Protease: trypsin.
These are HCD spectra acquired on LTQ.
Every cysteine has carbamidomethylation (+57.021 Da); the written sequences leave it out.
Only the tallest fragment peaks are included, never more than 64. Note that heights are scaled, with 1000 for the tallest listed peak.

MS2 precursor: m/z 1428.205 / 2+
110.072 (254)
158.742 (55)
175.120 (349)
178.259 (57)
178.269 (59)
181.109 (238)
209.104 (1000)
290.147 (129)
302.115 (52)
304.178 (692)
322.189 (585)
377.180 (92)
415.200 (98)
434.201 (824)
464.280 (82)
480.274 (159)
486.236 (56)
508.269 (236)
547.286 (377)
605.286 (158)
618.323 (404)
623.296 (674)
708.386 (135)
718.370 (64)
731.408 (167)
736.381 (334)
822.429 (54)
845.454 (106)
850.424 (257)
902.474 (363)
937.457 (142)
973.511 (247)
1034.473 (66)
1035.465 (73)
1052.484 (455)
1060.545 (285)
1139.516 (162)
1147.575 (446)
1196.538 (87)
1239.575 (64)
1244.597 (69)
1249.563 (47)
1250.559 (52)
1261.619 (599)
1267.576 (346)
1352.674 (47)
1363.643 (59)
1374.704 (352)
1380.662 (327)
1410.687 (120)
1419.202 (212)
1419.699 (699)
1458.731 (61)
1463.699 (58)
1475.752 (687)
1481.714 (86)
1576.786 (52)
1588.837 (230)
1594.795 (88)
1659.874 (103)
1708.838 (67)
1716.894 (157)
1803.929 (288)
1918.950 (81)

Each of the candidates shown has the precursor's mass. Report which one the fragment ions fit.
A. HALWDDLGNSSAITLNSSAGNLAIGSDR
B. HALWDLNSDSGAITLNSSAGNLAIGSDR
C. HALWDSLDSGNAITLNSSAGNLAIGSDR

B, namely HALWDLNSDSGAITLNSSAGNLAIGSDR. Count of matched b and y ions: 27 for A, 35 for B and 27 for C.

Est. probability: 99%
Fragment matches: 175.120 is y1+ | 290.147 is y2+ | 377.180 is y3+ | 434.201 is y4+ | 547.286 is y5+ | 618.323 is y6+ | 731.408 is y7+ | 845.454 is y8+ | 902.474 is y9+ | 973.511 is y10+ | 1060.545 is y11+ | 1147.575 is y12+ | 1261.619 is y13+ | 1374.704 is y14+ | 1475.752 is y15+ | 1588.837 is y16+ | 1659.874 is y17+ | 1716.894 is y18+ | 1803.929 is y19+ | 1918.950 is y20+ | 209.104 is b2+ | 322.189 is b3+ | 508.269 is b4+ | 623.296 is b5+ | 736.381 is b6+ | 850.424 is b7+ | 937.457 is b8+ | 1052.484 is b9+ | 1139.516 is b10+ | 1196.538 is b11+ | 1267.576 is b12+ | 1380.662 is b13+ | 1481.714 is b14+ | 1594.795 is b15+ | 1708.838 is b16+ | 1244.597 is y13-NH3+ | 1458.731 is y15-NH3+ | 304.178 is b3-H2O+ | 605.286 is b5-H2O+ | 718.370 is b6-H2O+ | 1034.473 is b9-H2O+ | 1035.465 is b9-NH3+ | 1249.563 is b12-H2O+ | 1250.559 is b12-NH3+ | 1363.643 is b13-NH3+ | 1463.699 is b14-H2O+ | 1576.786 is b15-H2O+ | 181.109 is a2+ | 480.274 is a4+ | 708.386 is a6+ | 822.429 is a7+ | 1239.575 is a12+ | 1352.674 is a13+ | 1419.202 is precursor-H2O++ | 1419.699 is precursor-NH3++ | 302.115 is internal WD | 415.200 is internal LWD | 486.236 is internal ALWD | 110.072 is imm. H